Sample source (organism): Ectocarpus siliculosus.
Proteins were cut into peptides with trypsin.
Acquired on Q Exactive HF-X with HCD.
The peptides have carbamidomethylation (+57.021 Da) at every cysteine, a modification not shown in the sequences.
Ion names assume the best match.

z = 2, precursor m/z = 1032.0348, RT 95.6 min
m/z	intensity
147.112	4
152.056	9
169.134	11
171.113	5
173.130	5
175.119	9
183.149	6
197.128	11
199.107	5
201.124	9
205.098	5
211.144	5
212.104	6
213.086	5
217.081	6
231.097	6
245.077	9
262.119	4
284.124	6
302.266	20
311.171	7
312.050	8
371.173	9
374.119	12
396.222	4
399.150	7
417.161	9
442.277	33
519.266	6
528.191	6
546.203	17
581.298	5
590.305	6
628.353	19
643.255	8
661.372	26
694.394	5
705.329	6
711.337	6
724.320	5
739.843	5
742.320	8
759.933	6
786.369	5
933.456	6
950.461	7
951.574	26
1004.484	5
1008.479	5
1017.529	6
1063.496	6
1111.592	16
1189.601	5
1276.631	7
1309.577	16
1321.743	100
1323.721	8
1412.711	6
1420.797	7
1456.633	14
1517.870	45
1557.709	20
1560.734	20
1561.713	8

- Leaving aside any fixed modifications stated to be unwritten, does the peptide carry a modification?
  The answer is no.

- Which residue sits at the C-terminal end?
  R, arginine.

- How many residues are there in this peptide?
  Its length is 18 residues.

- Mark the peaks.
  175.119: y_1 +R, 442.277: y_4 +PVA, 628.353: y_5 +W, 951.574: y_8 +PLL, 1111.592: y_9 +C, 1321.743: y_11 +PL, 661.372: y_11^2, 1420.797: y_12 +V, 1517.870: y_13 +P, 417.161: b_4, 546.203: b_5 +E, 643.255: b_6 +P, 742.320: b_7 +V, 399.150: b_4-H2O, 528.191: b_5-H2O, 724.320: b_7-H2O, 169.134: PV-CO internal, 171.113: VA internal, 183.149: PL-CO internal, 197.128: PV internal, 211.144: PL internal, 217.081: TD internal, 245.077: DE internal, 371.173: PLC internal, 374.119: DEE internal, 694.394: PLCPLL internal

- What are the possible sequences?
  ATDEEPVPLCPLLWPVAR
P(correct): 99%

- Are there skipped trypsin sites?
  The peptide contains none.

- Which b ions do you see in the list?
  b4, b5, b6 and b7.

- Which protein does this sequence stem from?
  Ankyrin repeat domain protein (Esi_0169_0059, D7FMG7), residues 507 to 524.